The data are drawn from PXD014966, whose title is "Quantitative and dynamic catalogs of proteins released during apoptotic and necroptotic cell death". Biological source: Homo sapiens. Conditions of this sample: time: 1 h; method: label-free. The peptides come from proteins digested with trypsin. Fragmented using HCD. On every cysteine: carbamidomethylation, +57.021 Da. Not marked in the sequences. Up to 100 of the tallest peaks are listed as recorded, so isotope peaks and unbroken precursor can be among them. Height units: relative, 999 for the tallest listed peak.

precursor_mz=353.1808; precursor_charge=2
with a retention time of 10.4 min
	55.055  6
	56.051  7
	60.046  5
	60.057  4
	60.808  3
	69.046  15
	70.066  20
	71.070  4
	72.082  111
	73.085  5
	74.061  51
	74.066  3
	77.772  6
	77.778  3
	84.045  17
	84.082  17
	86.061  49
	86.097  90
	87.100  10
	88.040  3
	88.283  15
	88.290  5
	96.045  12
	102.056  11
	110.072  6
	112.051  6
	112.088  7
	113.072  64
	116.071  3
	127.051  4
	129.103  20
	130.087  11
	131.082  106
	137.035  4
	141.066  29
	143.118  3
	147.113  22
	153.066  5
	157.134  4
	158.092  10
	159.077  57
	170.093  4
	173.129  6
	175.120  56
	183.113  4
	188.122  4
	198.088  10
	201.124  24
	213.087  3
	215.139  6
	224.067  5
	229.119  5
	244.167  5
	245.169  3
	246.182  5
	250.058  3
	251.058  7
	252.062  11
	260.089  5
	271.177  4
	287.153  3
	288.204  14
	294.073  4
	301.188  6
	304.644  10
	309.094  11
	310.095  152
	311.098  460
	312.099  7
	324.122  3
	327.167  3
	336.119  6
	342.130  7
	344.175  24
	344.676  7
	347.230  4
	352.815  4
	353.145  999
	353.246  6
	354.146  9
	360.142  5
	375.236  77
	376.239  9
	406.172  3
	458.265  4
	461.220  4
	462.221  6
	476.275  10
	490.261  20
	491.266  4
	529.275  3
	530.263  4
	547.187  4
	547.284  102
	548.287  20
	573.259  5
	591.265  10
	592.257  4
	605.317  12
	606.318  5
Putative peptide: GTGDSLR
P(correct): 0.98
Calculated monoisotopic mass: 704.3453 Da
Bonds covered: 5 of 6
Species: Homo sapiens
Neutral mass: 704.347 Da
Order taken from the database: G1-T2
Annotated peaks:
mz,ion
175.120,y1+ +R
288.204,y2+ +L
375.236,y3+ +S
490.261,y4+ +D
547.284,y5+ +G
159.077,b2+ +GT
158.092,y1-NH3+
271.177,y2-NH3+
529.275,y5-H2O+
530.263,y5-NH3+
141.066,b2-H2O+
198.088,b3-H2O+
131.082,a2+
344.175,precursor-H2O++
260.089,internal GDS
60.046,S immonium
74.061,T immonium
86.097,L/I immonium
88.040,D immonium
112.088,R-NH3 immonium
87.100,L/I immonium isotope
344.676,precursor-H2O++ isotope
376.239,y3+ isotope
491.266,y4+ isotope
548.287,y5+ isotope